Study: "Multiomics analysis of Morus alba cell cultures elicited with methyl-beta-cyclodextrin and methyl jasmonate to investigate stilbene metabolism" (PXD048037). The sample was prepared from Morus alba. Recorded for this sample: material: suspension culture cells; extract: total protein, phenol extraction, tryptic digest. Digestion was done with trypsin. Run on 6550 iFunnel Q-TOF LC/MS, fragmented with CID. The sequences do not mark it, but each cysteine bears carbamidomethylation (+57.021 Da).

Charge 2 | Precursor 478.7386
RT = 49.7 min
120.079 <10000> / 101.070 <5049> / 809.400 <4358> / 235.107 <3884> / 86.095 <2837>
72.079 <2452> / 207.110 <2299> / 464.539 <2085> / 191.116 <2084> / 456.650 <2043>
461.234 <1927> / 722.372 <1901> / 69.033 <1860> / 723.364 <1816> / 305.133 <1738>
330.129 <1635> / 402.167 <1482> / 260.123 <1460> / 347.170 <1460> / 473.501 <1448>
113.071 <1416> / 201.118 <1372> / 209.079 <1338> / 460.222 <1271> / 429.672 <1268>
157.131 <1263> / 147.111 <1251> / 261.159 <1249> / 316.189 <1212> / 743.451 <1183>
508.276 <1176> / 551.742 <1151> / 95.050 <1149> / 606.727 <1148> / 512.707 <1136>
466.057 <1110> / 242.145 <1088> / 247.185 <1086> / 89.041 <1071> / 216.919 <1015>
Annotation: y1 +K (147.11), y4 +DFV (508.28), y6 +DV (722.37), y7 +S (809.40), b2 +FS (235.11), a2 (207.11), internal-DVD (330.13), internal-VDFV (461.23), imm V (72.08), imm F (120.08)
Possible identities:
1. FSDVDFVK: almost certain
Formula: C45H65N9O14
Calculated monoisotopic mass: 955.4651 Da
Precursor mass error: -2.6 ppm
Intensity explained: 40%
Backbone bonds with an ion: 4 of 7
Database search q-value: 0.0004
Protein: Thioredoxin H2-2 (L484_001525, W9QE25)
Location: 102-109
Observed mass: 955.463 Da